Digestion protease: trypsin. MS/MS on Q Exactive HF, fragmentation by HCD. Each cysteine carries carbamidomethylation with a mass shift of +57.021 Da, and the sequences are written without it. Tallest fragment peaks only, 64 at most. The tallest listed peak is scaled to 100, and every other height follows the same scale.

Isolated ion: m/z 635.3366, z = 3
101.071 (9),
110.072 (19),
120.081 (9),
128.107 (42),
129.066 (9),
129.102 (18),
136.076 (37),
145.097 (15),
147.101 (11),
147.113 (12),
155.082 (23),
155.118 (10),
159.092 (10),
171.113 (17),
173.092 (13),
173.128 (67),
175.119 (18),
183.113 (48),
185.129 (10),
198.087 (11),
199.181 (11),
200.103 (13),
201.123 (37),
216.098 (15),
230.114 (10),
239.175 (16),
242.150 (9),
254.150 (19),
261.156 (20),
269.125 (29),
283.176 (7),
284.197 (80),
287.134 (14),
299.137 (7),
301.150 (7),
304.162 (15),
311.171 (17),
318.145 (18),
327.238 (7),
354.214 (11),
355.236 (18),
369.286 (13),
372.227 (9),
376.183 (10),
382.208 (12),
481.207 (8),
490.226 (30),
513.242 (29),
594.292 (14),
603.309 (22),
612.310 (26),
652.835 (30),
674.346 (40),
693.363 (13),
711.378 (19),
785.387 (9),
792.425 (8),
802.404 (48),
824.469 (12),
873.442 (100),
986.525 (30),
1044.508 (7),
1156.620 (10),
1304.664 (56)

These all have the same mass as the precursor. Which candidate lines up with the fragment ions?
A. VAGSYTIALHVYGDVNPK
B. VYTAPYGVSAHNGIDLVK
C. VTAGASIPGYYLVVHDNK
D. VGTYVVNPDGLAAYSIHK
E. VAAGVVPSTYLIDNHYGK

The answer is C. Matches (b and y ions) = 2 for A, 1 for B, 10 for C, 1 for D and 4 for E.

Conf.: 99%
Identified fragments:
110.072: imm. H
129.102: y1-18
136.076: imm. Y
147.113: y1
173.128: a2
183.113: b2-18
198.087: internal GAS-18
200.103: internal AGA
201.123: b2
216.098: internal GAS
230.114: internal TAG
254.150: b3-18
261.156: y2
287.134: internal AGAS
301.150: internal TAGA
311.171: b4-18
318.145: internal PGY
376.183: y3
382.208: b5-18
481.207: internal PGYY
513.242: y4
594.292: internal PGYYL
612.310: y5
652.835: y11^2
693.363: y6-18
711.378: y6
824.469: y7
1304.664: y11
Likely co-fragmented peptide: LGLIAQALGEER, 2+, precursor 635.36. Ions: b2 171.113, y1 175.119, b3 284.197, y2 304.162, y4 490.226, y5 603.309, y6 674.346, y7 802.404, y8 873.442, y9 986.525